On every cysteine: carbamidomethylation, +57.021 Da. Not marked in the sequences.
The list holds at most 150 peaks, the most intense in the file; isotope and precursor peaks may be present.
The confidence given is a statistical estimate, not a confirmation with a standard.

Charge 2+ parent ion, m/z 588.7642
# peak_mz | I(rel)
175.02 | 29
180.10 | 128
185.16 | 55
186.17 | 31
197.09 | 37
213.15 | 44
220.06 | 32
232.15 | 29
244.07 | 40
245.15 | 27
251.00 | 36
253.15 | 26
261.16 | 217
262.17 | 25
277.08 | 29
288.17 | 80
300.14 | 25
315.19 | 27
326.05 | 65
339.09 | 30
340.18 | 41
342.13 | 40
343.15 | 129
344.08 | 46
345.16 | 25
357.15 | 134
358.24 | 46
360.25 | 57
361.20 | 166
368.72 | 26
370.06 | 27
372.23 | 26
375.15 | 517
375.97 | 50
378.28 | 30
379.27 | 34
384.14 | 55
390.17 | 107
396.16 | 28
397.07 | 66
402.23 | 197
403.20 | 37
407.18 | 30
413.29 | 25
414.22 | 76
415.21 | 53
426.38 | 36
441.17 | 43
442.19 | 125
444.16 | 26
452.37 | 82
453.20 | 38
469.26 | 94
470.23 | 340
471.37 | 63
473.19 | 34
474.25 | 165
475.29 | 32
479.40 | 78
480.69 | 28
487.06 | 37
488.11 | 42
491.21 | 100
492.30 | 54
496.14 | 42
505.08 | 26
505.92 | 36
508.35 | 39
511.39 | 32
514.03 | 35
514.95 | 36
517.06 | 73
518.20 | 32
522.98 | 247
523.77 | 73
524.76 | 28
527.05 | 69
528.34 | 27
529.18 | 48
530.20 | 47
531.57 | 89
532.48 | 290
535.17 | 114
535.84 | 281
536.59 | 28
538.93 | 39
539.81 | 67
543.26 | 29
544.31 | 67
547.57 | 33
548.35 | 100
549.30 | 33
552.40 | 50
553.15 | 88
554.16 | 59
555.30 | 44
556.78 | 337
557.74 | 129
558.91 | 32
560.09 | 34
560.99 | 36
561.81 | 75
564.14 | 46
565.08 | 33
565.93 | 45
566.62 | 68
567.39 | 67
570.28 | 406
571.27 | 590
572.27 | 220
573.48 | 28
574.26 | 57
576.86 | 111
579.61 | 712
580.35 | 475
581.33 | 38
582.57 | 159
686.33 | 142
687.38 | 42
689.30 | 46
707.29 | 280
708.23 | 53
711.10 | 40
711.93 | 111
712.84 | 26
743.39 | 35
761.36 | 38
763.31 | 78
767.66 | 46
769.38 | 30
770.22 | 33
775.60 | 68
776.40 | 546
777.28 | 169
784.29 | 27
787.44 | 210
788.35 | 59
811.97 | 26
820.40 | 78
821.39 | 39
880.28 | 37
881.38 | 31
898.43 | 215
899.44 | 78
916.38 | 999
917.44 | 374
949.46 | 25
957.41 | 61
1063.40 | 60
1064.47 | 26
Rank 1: IM[+15.9949]ETTDLHSN
Confidence in the match: firm, 99%
PTMs: oxidation on M2
Theoretical neutral mass: 1175.5129 Da
Precursor mass error: +0.8 ppm
Intensity explained: 34%
Organism: Escherichia coli
Measured neutral mass: 1175.514 Da
Residues whose order the peaks leave open: T5-D6, S9-N10
Annotated peaks: 220.06 is y2+, 261.16 is b2+, 340.18 is y3-NH3+, 357.15 is y3+, 358.24 is y3+ 13C, 372.23 is b3-H2O+, 390.17 is b3+, 470.23 is y4+, 471.37 is y4+ 13C, 473.19 is b4-H2O+, 491.21 is b4+, 532.48 is y9++, 574.26 is b5-H2O+, 579.61 is p-H2O++, 686.33 is y6+, 687.38 is y6+ 13C, 689.30 is b6-H2O+, 707.29 is b6+, 708.23 is b6+ 13C, 769.38 is y7-H2O+, 787.44 is y7+, 788.35 is y7+ 13C, 820.40 is b7+, 821.39 is b7+ 13C, 898.43 is y8-H2O+, 916.38 is y8+, 917.44 is y8+ 13C, 957.41 is b8+, 1063.40 is y9+, 1064.47 is y9+ 13C

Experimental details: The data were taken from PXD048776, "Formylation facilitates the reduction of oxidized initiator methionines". The sample was taken from Escherichia coli. The study asks how formylation or acetylation of initiator methionines affects their oxidation and their enzymatic reduction by methionine sulfoxide reductases. These two runs appear to be in vitro assays of a formylated MobB N-terminal substrate reduced by MsrA or by MsrB. Experimental condition: method: C18 nanoLC, Orbitrap Fusion Lumos, positive mode, DDA CID. The proteins had been digested by trypsin. Fragmentation by CID. Fragment tolerance: 0.5 m/z.